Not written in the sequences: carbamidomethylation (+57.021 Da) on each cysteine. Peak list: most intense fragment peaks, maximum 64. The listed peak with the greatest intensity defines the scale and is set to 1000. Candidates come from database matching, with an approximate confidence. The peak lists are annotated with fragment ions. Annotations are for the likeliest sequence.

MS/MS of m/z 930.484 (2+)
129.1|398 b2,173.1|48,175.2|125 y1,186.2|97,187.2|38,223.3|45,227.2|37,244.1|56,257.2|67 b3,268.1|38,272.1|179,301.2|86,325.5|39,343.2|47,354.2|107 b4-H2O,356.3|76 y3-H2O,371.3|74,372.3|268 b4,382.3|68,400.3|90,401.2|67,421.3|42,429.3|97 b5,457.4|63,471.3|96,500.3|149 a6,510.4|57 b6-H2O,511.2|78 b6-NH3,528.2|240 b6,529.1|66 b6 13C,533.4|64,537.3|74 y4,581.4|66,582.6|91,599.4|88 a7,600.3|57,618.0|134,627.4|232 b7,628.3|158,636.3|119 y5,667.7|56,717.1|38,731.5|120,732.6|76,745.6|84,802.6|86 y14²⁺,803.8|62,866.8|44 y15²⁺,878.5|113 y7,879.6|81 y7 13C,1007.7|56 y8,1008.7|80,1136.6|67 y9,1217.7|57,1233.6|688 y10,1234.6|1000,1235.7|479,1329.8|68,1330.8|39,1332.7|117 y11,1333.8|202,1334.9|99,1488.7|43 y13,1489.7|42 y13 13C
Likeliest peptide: AGKDGVVPEEKNVYAQR
Assignment confidence: confident
Calculated monoisotopic mass: 1858.9537 Da
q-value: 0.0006
Precursor neutral mass: 1858.953 Da
Order not shown by the fragments: A1-G2, K11-N12, Y14-Q16

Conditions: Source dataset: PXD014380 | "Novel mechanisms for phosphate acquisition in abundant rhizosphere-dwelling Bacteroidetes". The material is from Flavobacterium sp. 316. The peptides result from digestion with trypsin. Mass spectrometer: Orbitrap Fusion ETD. Fragments were measured at unit resolution, so match them within 0.5 m/z.